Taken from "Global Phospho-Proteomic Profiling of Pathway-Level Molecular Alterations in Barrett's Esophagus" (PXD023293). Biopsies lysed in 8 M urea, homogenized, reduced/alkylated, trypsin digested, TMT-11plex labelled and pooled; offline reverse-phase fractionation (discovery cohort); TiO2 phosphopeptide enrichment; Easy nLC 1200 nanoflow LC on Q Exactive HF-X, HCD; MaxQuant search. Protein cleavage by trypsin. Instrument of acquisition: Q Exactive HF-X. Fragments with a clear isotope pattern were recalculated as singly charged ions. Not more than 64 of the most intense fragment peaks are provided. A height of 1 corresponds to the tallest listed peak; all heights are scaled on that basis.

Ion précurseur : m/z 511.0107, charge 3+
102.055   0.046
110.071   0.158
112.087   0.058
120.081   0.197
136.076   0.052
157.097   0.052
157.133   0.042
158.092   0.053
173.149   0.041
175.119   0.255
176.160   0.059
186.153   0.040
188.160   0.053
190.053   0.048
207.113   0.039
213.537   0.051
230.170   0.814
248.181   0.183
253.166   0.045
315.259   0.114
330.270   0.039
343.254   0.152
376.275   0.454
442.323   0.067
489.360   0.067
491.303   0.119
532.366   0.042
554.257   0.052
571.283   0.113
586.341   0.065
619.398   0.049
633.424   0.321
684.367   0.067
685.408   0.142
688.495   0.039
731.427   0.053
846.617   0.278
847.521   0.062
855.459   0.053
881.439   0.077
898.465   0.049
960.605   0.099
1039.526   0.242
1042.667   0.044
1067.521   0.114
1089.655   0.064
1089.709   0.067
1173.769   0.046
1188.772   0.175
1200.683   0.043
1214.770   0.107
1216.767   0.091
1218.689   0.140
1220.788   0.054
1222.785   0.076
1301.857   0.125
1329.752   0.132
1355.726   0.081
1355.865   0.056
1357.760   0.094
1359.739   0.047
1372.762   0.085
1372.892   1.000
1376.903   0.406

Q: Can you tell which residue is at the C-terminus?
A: K (lysine).

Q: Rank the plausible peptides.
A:
  (tmt)-IVQDK(tmt)LK(tmt)	0.95

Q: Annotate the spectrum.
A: [(376.275, "y(1)"), (489.360, "y(2)"), (846.617, "y(3)"), (1089.709, "y(5)"), (1188.772, "y(6)"), (343.254, "b(1)"), (442.323, "b(2)"), (685.408, "b(4)"), (1042.667, "b(5)"), (315.259, "a(1)"), (230.170, "intact tag")]

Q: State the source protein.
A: Transportin-2 (TNPO2, O14787), residues 30 to 36.

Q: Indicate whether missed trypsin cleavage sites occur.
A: 1, C-terminal to K5.

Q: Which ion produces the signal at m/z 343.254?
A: You are looking at b(1) at m/z 343.254, which corresponds to the first residue (I), charge 1+.

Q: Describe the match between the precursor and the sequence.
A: Theoretical m/z 511.0111; mass error -0.7 ppm.